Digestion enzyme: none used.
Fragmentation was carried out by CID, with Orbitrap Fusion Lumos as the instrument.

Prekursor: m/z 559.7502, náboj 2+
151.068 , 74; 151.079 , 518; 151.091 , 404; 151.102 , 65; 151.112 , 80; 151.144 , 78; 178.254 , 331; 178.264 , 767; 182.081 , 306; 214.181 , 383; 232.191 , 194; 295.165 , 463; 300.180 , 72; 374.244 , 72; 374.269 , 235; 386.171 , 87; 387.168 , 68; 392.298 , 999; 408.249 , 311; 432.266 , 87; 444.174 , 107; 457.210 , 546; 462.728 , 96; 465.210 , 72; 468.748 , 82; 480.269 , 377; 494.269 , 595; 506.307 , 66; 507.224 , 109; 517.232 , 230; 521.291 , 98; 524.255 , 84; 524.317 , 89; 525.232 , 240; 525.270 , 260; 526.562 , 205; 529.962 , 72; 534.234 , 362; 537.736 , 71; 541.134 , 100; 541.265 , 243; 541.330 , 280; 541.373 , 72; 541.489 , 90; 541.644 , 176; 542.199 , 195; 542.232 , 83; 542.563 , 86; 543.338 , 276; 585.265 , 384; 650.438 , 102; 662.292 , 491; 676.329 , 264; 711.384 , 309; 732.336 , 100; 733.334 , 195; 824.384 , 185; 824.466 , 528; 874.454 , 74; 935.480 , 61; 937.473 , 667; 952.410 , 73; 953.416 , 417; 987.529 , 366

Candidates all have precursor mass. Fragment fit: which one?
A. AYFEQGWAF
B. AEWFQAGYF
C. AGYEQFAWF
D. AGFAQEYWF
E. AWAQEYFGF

AEWFQAGYF, option B. How many b and y ions match? 1 for A, 9 for B, 1 for C, 1 for D and 2 for E.

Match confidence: 0.99
Ions assigned:
  386.171 y3
  387.168 b3
  457.210 y4
  534.234 b4
  585.265 y5
  662.292 b5
  732.336 y6
  733.334 b6
  953.416 b8